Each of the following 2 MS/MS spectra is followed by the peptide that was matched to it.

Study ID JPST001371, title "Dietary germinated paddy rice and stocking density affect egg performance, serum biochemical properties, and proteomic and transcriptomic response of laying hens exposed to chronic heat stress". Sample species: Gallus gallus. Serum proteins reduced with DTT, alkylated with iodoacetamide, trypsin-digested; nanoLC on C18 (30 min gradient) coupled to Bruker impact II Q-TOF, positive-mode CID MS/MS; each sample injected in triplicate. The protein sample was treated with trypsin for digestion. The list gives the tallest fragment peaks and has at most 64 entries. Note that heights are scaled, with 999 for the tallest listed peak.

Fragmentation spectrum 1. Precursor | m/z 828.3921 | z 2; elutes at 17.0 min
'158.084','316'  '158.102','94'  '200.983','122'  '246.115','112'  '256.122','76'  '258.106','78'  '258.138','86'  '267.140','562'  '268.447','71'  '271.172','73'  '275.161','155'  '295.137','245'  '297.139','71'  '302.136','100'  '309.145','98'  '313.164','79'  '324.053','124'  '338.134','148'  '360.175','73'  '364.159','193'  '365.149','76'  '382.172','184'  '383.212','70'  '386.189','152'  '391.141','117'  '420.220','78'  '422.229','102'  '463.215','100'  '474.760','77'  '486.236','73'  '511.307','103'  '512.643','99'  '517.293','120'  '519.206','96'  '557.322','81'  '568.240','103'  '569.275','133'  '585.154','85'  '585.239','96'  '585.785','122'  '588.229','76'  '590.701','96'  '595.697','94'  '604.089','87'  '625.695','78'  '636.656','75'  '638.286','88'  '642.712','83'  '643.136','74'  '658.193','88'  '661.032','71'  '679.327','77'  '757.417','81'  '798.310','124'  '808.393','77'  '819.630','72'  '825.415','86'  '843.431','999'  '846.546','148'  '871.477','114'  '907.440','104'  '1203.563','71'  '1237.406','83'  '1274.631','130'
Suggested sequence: FFSASC[+71.0371]VPGATIEQK (0.90)
Ions assigned: 843.43 y8; 267.14 a2; 295.14 b2; 364.16 b3-18; 382.17 b3; 275.16 y2; 386.19 y3-18; 569.28 internal-PGATIE; 1274.63 y12; 517.29 y4; 422.23 y8(2+); 258.14 y2-17; 825.42 y8-18; 1203.56 y11

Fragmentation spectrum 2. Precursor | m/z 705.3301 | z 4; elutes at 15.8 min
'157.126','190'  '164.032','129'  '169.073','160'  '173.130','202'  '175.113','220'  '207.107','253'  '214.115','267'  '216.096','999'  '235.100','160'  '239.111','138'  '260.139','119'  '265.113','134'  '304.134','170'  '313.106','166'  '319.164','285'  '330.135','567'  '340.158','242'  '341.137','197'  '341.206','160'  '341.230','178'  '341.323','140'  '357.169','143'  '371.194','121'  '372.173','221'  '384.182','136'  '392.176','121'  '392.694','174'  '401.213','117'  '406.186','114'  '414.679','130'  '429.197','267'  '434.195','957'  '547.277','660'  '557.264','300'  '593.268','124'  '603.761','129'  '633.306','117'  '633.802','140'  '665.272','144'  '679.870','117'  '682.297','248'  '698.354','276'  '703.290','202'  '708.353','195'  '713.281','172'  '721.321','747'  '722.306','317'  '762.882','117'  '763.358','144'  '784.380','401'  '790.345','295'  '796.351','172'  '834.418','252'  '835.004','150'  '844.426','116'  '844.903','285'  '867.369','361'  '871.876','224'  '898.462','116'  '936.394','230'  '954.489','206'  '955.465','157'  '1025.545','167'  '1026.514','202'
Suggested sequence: HTTVNENAPDQKDEYELLC[+71.0371]LDGSR (0.90)
Ions assigned: 434.20 y4; 721.32 y6; 547.28 y5; 790.35 b14(2+); 319.16 y3; 682.30 b6; 340.16 b3; 936.39 b16(2+); 871.88 b15(2+); 341.14 internal-PDQ; 796.35 b7; 665.27 b6-17; 239.11 b2; 401.21 internal-LLC[+71.0371]; 406.19 internal-YEL